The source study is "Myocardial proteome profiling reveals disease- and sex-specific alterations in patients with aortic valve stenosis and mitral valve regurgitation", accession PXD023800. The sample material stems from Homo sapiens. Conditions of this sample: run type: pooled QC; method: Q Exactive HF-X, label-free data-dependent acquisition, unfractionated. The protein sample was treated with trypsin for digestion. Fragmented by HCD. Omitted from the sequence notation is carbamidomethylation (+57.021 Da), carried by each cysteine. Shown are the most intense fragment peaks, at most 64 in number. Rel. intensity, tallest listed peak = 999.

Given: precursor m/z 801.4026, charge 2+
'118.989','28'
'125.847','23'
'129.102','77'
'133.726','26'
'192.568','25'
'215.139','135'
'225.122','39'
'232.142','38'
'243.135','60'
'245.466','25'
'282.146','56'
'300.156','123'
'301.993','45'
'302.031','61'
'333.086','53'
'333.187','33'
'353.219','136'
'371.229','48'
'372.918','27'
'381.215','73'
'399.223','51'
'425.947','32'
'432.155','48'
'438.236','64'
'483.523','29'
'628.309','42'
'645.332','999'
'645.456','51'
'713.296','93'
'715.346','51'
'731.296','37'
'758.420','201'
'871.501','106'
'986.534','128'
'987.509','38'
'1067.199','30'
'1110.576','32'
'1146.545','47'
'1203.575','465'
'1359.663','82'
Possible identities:
1) EIGVGCDLLPSQTGR 0.99
Monoisotopic mass: 1600.7879 Da
Mass error: +1.7 ppm
Intensity explained: 80%
Bond coverage: 10 of 14
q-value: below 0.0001
Protein: Myocardial zonula adherens protein (MYZAP, P0CAP1)
Position in protein: 425-439
Protein's organism: Homo sapiens
Order not fixed by the main ion series: E1-I2, P10-Q12, G14-R15
Annotation: {"a2": 215.14, "b2-H2O": 225.12, "y2": 232.14, "b2": 243.14, "b3-H2O": 282.15, "b3": 300.16, "GCD internal": 333.09, "y3": 333.19, "a4": 371.23, "b4-H2O": 381.22, "b4": 399.22, "VGCD internal": 432.16, "b5-H2O": 438.24, "y6-NH3": 628.31, "y6": 645.33, "b7-H2O": 713.30, "b7": 731.30, "y7": 758.42, "y8": 871.50, "y9": 986.53, "y10": 1146.55, "y11": 1203.58, "y13": 1359.66}